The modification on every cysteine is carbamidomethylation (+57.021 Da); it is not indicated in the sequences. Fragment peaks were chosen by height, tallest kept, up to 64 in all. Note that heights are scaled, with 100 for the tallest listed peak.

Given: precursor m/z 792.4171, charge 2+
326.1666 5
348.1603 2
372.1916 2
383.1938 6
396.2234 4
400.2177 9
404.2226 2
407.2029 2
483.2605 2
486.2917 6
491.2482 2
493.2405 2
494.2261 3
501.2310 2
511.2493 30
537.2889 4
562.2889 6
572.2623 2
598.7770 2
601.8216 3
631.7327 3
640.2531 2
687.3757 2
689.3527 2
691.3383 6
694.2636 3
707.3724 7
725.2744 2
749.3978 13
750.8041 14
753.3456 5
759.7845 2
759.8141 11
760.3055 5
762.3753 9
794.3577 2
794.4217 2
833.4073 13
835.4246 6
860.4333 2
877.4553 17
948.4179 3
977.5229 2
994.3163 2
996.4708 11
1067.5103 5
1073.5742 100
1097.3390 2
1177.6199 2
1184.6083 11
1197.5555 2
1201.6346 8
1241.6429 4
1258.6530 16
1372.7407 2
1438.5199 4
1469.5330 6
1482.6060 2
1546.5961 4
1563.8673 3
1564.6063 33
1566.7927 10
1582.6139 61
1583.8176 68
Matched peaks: 407.20 is y(3) +MTR, 749.40 is y(7), 877.46 is y(8) +Q, 1073.57 is y(10) +PV, 537.29 is y(10) 2+, 1201.63 is y(11) +Q, 1258.65 is y(12) +G, 326.17 is b(3) +DPL, 383.19 is b(4) +G, 511.25 is b(5) +Q, 707.37 is b(7) +PV, 835.42 is b(8) +Q, 1177.62 is b(12), 860.43 is y(8)-NH3, 1184.61 is y(11)-NH3, 1241.64 is y(12)-NH3, 493.24 is b(5)-H2O, 494.23 is b(5)-NH3, 689.35 is b(7)-H2O, 1583.82 is p, 396.22 is internal PLGQ
Rank 1: DPLGQPVQGVSVMTR
Assignment confidence: good, 90%
PTMs: none; Share of listed intensity explained: 53%; Measured neutral mass: 1582.820 Da; Stretches of unproven order: D1-L3, P6-V7, G9-V12, M13-R15

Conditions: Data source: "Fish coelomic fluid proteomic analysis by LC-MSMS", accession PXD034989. Digestion protease: trypsin. Instrument for these spectra: timsTOF Pro.